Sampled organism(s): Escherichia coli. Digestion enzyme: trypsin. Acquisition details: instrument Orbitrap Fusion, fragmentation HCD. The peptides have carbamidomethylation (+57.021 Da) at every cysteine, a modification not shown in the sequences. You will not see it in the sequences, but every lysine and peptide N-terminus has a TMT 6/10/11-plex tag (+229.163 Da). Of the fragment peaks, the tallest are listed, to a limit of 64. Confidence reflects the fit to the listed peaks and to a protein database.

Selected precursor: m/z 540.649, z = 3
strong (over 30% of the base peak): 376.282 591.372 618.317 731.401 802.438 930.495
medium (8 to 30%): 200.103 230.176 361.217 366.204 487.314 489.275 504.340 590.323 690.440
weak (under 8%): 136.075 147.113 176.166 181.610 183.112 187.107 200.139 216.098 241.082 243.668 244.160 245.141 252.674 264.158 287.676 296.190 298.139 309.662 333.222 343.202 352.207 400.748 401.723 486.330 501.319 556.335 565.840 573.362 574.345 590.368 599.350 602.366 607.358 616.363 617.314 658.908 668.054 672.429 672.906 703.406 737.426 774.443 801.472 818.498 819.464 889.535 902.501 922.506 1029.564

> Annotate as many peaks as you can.
* 376.282 = y1 +K
* 504.340 = y2 +Q
* 252.674 = y2^2
* 591.372 = y3 +S
* 296.190 = y3^2
* 690.440 = y4 +V
* 818.498 = y5 +Q
* 889.535 = y6 +A
* 361.217 = b1 +M
* 489.275 = b2 +Q
* 618.317 = b3 +E
* 731.401 = b4 +L
* 802.438 = b5 +A
* 930.495 = b6 +Q
* 1029.564 = b7 +V
* 486.330 = y2-18
* 487.314 = y2-17
* 244.160 = y2-17^2
* 573.362 = y3-18
* 574.345 = y3-17
* 287.676 = y3-17^2
* 672.429 = y4-18
* 801.472 = y5-17
* 400.748 = y5-18^2
* 333.222 = a1
* 590.323 = a3
* 703.406 = a4
* 774.443 = a5
* 902.501 = a6
* 187.107 = VS internal
* 200.103 = AQ internal
* 216.098 = SQ internal

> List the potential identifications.
MQELAQVSQK (confidence 99%)

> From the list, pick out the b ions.
b1, b2, b3, b4, b5, b6 and b7.

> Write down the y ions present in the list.
y1, y2, y3, y4, y5 and y6.